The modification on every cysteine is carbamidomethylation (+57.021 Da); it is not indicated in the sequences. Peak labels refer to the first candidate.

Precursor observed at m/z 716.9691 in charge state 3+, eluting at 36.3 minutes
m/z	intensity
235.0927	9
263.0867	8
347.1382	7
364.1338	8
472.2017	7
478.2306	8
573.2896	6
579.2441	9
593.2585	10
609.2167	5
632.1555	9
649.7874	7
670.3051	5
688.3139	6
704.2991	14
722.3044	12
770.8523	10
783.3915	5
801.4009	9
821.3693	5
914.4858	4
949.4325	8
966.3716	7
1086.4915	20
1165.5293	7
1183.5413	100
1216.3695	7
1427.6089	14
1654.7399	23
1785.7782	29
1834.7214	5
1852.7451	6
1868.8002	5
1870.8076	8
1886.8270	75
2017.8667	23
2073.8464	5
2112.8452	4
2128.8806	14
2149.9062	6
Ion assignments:
478.23 → y4
593.26 → y5
821.37 → y7
949.43 → y8
1086.49 → y9
1183.54 → y10
649.79 → y11^2
770.85 → y13^2
1654.74 → y14
1785.78 → y15
1886.83 → y16
2017.87 → y17
263.09 → b2
364.13 → b3
609.22 → b5
722.30 → b6
966.37 → b8
1427.61 → b12
1165.53 → y10-18
1868.80 → y16-18
704.30 → b6-18
235.09 → a2
347.14 → TMN internal
472.20 → NLED internal
Shortlist:
1. MMTMNLEDPHQVEDAMEK (90%)
Modified residues: none; Chemical formula: C87H141N23O32S4; Precursor error: -6.6 ppm; Explained intensity: 80%; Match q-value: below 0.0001; Protein: Chemotaxis motA protein (motA, A0A0H3C5K4); Species: Caulobacter vibrioides

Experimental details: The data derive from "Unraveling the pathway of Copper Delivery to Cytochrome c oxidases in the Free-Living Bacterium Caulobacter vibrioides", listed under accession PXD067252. The biological source of the sample is Caulobacter vibrioides NA1000. Sample details: strain: NA1000; material: whole cells. Peptides were generated by digestion with trypsin. The data come from timsTOF Pro.